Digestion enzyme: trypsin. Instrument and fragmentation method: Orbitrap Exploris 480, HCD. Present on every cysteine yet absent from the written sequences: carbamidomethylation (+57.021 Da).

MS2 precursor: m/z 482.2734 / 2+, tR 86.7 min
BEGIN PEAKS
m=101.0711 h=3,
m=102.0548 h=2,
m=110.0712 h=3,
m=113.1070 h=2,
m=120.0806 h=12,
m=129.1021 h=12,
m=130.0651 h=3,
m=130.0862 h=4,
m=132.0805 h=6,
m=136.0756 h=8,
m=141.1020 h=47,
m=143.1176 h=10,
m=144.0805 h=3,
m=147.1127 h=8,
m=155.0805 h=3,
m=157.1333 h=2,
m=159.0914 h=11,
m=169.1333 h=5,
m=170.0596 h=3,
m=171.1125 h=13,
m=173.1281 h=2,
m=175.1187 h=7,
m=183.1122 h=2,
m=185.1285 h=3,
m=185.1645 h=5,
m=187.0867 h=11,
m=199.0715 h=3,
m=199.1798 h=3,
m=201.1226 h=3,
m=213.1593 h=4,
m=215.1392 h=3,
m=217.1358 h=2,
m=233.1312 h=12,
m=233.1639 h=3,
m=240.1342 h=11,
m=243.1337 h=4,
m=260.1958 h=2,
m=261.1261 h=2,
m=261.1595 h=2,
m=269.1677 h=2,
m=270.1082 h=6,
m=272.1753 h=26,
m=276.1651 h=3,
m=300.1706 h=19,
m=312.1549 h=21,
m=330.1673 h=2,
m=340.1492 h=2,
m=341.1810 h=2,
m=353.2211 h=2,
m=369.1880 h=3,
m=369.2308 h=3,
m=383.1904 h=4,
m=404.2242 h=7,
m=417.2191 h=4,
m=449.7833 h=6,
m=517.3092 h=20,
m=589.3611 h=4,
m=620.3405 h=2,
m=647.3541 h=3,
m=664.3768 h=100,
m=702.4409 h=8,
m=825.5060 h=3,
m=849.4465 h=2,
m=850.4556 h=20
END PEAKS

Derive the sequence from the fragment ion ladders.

The precursor m/z of 482.2734 at charge 2+ translates to a neutral mass of 962.532 Da.

Reading from the C-terminal end, the y series starts at water plus a proton (19.018):
y1 175.1187: +156.1009 = R
y2 276.1651: +101.0464 = T
y3 404.2242: +128.0591 = Q
y4 517.3092: +113.0850 = L/I
y5 664.3768: +147.0676 = F
y6 850.4556: +186.0788 = W
Interval from the last y ion to the full peptide (MH+): 113.08 = L/I

The matched peptide reads LWFLQTR and has a calculated mass of 962.534 Da. The masses do not tell L from I, so that choice is not read from the ladders.

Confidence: firm
Labelled peaks: 101.0711 [immonium Q] | 120.0806 [immonium F] | 159.0914 [immonium W] | 175.1187 [y1] | 233.1639 [int. FL-28] | 261.1595 [int. FL] | 272.1753 [a2] | 276.1651 [y2] | 300.1706 [b2] | 404.2242 [y3] | 417.2191 [y6-17(2+)] | 517.3092 [y4] | 647.3541 [y5-17] | 664.3768 [y5] | 850.4556 [y6]